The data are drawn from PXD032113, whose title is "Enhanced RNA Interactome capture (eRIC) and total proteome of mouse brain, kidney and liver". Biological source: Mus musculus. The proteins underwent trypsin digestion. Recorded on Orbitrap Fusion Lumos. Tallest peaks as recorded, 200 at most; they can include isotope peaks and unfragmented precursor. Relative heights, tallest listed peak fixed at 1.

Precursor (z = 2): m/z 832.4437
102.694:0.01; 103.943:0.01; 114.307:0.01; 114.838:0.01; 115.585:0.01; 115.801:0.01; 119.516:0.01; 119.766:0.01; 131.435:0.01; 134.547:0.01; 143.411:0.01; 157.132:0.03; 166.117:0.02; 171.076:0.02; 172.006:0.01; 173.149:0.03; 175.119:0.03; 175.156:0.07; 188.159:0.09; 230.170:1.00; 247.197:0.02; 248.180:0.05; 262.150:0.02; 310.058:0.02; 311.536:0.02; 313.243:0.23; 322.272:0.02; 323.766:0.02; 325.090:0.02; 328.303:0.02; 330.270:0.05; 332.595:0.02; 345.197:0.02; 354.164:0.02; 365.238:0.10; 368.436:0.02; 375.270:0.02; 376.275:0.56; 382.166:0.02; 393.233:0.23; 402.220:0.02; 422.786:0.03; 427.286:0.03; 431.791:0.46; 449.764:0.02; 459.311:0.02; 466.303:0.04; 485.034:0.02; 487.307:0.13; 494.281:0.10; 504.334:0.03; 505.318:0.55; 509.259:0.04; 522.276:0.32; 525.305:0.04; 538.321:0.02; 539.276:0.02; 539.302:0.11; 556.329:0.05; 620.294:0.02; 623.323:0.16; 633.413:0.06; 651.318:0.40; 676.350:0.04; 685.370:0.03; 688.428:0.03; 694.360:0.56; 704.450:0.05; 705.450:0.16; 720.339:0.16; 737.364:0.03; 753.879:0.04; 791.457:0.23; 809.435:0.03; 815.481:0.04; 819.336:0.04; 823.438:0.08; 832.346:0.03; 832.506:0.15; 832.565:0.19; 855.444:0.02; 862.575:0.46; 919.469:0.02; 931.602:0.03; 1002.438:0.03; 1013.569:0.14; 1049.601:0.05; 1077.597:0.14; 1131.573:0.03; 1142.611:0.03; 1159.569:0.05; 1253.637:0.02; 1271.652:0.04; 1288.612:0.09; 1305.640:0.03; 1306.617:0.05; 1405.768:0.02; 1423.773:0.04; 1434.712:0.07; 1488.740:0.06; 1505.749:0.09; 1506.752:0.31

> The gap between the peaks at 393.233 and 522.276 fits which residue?
Delta = 129.043; match: glutamate (E) (residue mass 129.043).

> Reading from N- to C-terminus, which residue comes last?
Lysine, i.e. K.

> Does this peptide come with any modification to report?
Yes, the peptide bears a TMT 6/10/11-plex tag on the N-terminus, trioxidation on C4, a TMT 6/10/11-plex tag on K5 and a TMT 6/10/11-plex tag on K7.

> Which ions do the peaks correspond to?
376.275 is y1 +K[+229.1629], 505.318 is y2 +E, 862.575 is y3 +K[+229.1629], 1013.569 is y4 +C[+47.9847], 1142.611 is y5 +E, 1271.652 is y6 +E, 393.233 is b1 +[+229.1629]-Y, 522.276 is b2 +E, 651.318 is b3 +E, 1159.569 is b5 +C[+47.9847]K[+229.1629], 1288.612 is b6 +E, 487.307 is y2-H2O, 1253.637 is y6-H2O, 365.238 is a1, 494.281 is a2, 623.323 is a3, 1131.573 is a5, 823.438 is p-H2O++, 230.170 is whole tag

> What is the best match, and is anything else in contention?
[+229.1629]-YEEC[+47.9847]K[+229.1629]EK[+229.1629] [fairly confident, 90%]

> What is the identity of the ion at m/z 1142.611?
The peak at m/z 1142.611 is assigned to y5, which represents the last 5 residues (ECKEK), charge 1+.

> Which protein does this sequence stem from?
Eukaryotic peptide chain release factor GTP-binding subunit ERF3B (Gspt2, Q149F3), residues 367 to 373; the same sequence is also encoded elsewhere (other genes: 1).

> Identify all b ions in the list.
b1, b2, b3, b5 and b6.